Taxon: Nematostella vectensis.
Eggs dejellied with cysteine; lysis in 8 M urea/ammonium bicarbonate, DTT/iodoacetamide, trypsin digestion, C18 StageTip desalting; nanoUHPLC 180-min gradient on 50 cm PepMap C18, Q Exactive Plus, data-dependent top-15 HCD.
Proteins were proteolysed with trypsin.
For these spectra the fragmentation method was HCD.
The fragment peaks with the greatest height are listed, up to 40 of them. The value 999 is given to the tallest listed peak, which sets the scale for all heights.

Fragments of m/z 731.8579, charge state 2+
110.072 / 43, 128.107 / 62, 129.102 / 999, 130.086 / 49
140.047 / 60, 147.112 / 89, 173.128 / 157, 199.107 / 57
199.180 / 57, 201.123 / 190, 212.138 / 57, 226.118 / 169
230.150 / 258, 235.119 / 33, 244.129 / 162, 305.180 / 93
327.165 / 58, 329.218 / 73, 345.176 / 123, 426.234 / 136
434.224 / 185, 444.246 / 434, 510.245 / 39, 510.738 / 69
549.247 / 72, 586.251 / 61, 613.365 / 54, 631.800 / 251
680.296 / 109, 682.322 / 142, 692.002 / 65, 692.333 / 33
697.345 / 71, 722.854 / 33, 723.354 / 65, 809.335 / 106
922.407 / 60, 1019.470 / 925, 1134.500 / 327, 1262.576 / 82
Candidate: VTKDPLEMDEGTK (prob. 99%)
Modified residues: none
Calculated mass: 1461.7021 Da
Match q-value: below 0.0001
Residues whose order the peaks leave open: G11-T12
Peak annotations: y1 = 147.112 | y3 = 305.180 | y4 = 434.224 | y5 = 549.247 | y6 = 680.296 | y7 = 809.335 | y8 = 922.407 | y9 = 1019.470 | y9^2+ = 510.245 | y10 = 1134.500 | y11 = 1262.576 | y11^2+ = 631.800 | y12^2+ = 682.322 | b2 = 201.123 | b3 = 329.218 | b4 = 444.246 | y1-H2O = 129.102 | y1-NH3 = 130.086 | y2-H2O = 230.150 | b4-H2O = 426.234 | a2 = 173.128 | precursor-H2O^2+ = 722.854 | precursor-NH3^2+ = 723.354 | internal-KD = 244.129 | internal-TKD-H2O = 327.165 | internal-TKD = 345.176 | internal-PLEMD = 586.251